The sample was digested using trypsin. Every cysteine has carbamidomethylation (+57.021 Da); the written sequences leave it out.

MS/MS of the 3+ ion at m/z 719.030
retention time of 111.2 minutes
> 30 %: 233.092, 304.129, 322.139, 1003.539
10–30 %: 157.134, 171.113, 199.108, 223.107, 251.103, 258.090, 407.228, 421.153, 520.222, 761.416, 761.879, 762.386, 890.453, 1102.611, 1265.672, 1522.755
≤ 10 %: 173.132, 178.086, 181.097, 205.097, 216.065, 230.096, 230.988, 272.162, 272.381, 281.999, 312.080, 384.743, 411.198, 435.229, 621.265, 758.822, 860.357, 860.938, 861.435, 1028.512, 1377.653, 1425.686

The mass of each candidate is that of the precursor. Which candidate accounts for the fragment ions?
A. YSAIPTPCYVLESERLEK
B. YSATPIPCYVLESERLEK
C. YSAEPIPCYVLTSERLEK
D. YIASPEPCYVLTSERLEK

YSAIPTPCYVLESERLEK, labeled A. The matched b and y ions number 12 for A, 10 for B, 3 for C and 3 for D.

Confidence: 0.99
What each peak is: 171.113: internal PT-CO; 181.097: internal PT-H2O; 199.108: internal PT; 223.107: a2; 230.096: internal PC-CO; 233.092: b2-H2O; 251.103: b2; 258.090: internal PC; 272.162: internal SAI; 304.129: b3-H2O; 322.139: b3; 407.228: a4; 421.153: internal PCY; 435.229: b4; 520.222: internal PCYV; 761.416: y6; 761.879: y12++; 860.938: y14++; 861.435: y14++ isotope; 890.453: y7; 1003.539: y8; 1102.611: y9; 1265.672: y10; 1425.686: y11; 1522.755: y12